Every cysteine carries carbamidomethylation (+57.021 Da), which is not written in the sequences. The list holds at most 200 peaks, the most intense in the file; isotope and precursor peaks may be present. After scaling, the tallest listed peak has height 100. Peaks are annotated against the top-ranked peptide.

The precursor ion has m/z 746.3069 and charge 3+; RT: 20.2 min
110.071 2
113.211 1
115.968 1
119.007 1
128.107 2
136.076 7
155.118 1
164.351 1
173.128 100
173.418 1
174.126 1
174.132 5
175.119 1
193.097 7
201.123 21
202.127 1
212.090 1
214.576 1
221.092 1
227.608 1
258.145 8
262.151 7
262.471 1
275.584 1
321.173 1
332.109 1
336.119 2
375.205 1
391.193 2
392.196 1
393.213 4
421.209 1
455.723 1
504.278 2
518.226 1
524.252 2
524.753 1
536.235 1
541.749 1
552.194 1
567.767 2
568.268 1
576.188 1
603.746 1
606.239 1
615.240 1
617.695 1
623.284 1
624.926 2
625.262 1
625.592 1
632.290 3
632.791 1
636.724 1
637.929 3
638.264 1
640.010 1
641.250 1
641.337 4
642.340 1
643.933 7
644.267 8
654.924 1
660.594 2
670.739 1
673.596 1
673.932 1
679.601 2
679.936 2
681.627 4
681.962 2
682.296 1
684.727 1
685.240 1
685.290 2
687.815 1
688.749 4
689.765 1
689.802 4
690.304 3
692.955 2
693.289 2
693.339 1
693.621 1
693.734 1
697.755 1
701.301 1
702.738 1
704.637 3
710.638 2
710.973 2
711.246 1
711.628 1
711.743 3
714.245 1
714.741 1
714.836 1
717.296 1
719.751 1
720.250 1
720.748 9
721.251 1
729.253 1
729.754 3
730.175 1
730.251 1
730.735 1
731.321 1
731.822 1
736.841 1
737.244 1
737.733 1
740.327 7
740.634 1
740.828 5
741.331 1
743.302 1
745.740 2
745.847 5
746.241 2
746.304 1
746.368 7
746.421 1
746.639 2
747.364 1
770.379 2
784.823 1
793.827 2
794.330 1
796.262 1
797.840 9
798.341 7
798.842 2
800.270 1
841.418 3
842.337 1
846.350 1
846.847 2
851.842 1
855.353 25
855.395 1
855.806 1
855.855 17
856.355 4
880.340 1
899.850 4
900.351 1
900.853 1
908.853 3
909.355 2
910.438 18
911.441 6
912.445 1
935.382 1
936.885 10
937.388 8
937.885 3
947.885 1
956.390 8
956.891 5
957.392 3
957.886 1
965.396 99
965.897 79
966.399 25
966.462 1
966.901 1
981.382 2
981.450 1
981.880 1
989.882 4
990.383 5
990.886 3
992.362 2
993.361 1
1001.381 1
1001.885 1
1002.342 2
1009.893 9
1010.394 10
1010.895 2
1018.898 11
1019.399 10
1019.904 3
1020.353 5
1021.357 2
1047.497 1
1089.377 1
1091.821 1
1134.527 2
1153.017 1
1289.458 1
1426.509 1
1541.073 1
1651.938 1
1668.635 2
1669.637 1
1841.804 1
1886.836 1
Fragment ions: 175.119 -> y1 | 262.151 -> y2 | 391.193 -> y3 | 504.278 -> y4 | 641.337 -> y5 | 321.173 -> y5^2 | 770.379 -> y6 | 841.418 -> y7 | 743.302 -> y12^2 | 793.827 -> y13^2 | 908.853 -> y15^2 | 990.383 -> y16^2 | 660.594 -> y16^3 | 1018.898 -> y17^2 | 679.601 -> y17^3 | 717.296 -> y18^3 | 201.123 -> b2 | 258.145 -> b3 | 421.209 -> b4 | 536.235 -> b5 | 784.823 -> y13-H2O^2 | 842.337 -> y14-H2O^2 | 899.850 -> y15-H2O^2 | 981.382 -> y16-H2O^2 | 1009.893 -> y17-H2O^2 | 518.226 -> b5-H2O | 173.128 -> a2 | 393.213 -> a4 | 740.634 -> precursor-NH3^3 | 746.304 -> precursor^3 | 332.109 -> int(DDT) | 336.119 -> int(GYD) | 110.071 -> imm H | 136.076 -> imm Y | 174.132 -> a2 13C | 202.127 -> b2 13C | 392.196 -> y3 13C | 642.340 -> y5 13C | 679.936 -> y17^3 13C | 746.639 -> precursor^3 13C | 794.330 -> y13^2 13C | 900.351 -> y15-H2O^2 13C | 900.853 -> y15-H2O^2 13C2 | 909.355 -> y15^2 13C | 981.880 -> y16-H2O^2 13C | 990.886 -> y16^2 13C | 1010.394 -> y17-H2O^2 13C | 1010.895 -> y17-H2O^2 13C2 | 1019.399 -> y17^2 13C | 1019.904 -> y17^2 13C2
Rank 1: SIGYDDTDESH[Oxidation]CAEHIESR
Match probability: 70%
Could also be: none
Measured neutral mass: 2235.899 Da

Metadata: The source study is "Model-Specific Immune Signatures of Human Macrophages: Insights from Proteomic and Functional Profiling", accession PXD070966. Sample organism: Homo sapiens. Conditions of this sample: material: PBMC-derived macrophages; treatment: untreated; time: 48 h; medium: RPMI-1640 with 5% human serum and M-CSF. Proteins were proteolysed with trypsin. Data were collected with HCD fragmentation on Orbitrap Exploris 480.